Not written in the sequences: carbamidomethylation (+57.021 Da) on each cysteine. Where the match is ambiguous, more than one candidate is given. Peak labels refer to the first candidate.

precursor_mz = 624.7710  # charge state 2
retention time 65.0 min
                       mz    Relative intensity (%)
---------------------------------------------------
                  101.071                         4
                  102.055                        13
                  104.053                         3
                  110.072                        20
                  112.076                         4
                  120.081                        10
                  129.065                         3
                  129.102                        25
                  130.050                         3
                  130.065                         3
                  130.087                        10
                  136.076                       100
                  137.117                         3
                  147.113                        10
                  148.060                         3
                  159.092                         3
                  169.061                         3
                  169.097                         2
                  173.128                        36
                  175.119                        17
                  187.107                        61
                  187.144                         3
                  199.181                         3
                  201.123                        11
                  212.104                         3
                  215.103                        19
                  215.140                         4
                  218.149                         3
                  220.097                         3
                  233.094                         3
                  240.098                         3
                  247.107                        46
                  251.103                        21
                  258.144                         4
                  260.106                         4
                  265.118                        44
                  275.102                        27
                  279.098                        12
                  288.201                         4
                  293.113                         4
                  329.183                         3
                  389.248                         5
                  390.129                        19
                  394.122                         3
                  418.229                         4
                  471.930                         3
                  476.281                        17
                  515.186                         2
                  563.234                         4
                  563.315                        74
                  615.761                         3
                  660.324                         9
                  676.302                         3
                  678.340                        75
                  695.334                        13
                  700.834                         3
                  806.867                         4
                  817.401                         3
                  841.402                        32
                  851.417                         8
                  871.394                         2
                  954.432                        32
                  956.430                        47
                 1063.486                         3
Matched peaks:
175.119 → y1 +R
288.201 → y2 +I
389.248 → y3 +T
476.281 → y4 +S
563.315 → y5 +S
678.340 → y6 +D
841.402 → y7 +Y
956.430 → y8 +D
293.113 → b2 +Q[Deamidated]Y
660.324 → y6-H2O
275.102 → b2-H2O
390.129 → b3-H2O
102.055 → a1
265.118 → a2
615.761 → precursor-H2O++
187.144 → TI-CO internal
215.140 → TI internal
251.103 → YD-CO internal
279.098 → YD internal
394.122 → DYD internal
136.076 → imm(Y)
Assignment: Q[Deamidated]YDYDSSTIR
Reliability: 99%
Theoretical neutral mass: 1247.5306 Da
Error: -2.5 ppm
Matched intensity: 57%
Cleavages seen: 8 of 9
Protein: Protein Niban 1 (NIBAN1, Q9BZQ8)
Residues: 483-492
Protein's organism: Homo sapiens
Neutral mass: 1247.527 Da
Stretches of unproven order: Q1-Y2

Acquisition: Species sampled: Homo sapiens. Experimental condition: material: prostate tissue, formalin-fixed paraffin-embedded; method: Super-SILAC spike-in standard, SAX fractionation, Q Exactive; extract: whole cell protein extract, FASP digest. Digestion enzyme: trypsin. The technique used to fragment the peptides was HCD.